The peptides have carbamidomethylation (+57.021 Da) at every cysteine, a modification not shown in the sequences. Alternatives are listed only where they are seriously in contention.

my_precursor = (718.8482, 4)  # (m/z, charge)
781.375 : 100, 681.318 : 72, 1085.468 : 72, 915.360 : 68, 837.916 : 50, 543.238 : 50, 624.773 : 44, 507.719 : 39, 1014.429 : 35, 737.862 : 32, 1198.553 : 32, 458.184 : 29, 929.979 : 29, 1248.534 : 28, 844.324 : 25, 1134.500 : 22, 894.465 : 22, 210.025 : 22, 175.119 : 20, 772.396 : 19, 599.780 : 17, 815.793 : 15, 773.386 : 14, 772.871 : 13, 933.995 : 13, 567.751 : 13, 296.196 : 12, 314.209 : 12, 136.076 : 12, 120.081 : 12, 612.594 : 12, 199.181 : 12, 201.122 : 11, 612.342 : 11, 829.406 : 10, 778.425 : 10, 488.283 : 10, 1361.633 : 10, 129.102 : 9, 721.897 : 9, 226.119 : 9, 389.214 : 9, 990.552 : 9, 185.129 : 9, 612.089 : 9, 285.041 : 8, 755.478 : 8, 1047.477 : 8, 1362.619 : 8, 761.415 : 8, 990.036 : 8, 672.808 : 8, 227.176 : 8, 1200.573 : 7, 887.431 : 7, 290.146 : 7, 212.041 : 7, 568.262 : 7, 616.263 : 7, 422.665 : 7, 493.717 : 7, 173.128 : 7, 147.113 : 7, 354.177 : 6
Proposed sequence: RGPEECDAVALLSLINSCDHFVVDR
Probability: 99%
Modifications: only the fixed ones
Monoisotopic mass: 2871.3644 Da
Share of listed intensity explained: 78%
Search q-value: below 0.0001
Protein match: Uncharacterized protein CXorf38 homolog (Q8C5K5)
Position in protein: 128-152
Taxon: Mus musculus
Precursor neutral mass: 2871.364 Da
Order taken from the database: R1-D7, D19-F21
Identified fragments: 120.08: imm(F), 173.13: internal LS-CO, 175.12: y1, 185.13: internal AL, 199.18: internal LL-CO, 201.12: internal LS, 227.18: internal LL, 290.15: y2, 296.20: internal LLS-H2O, 314.21: internal LLS, 389.21: y3, 422.67: b7^2+, 458.18: b8^2+, 488.28: y4, 507.72: b9^2+, 543.24: b10^2+, 567.75: y9^2+, 599.78: b11^2+, 616.26: y10-NH3^2+, 624.77: y10^2+, 672.81: y11-NH3^2+, 681.32: y11^2+, 737.86: y12^2+, 781.38: y13^2+, 829.41: y14-NH3^2+, 837.92: y14^2+, 844.32: b7, 887.43: y7, 894.47: y15^2+, 915.36: b8, 929.98: y16^2+, 1014.43: b9, 1047.48: y8, 1085.47: b10, 1134.50: y9, 1198.55: b11, 1248.53: y10, 1361.63: y11

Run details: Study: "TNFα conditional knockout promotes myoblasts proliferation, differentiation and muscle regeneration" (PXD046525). The sample analysed here came from Mus musculus. Sample conditions: material: primary myoblasts; genotype: floxed control (Tnf flox); time: 2 days differentiation; extract: cytoplasmic protein fraction. Digest: trypsin. Which instrument and fragmentation? Orbitrap Exploris 480 and HCD.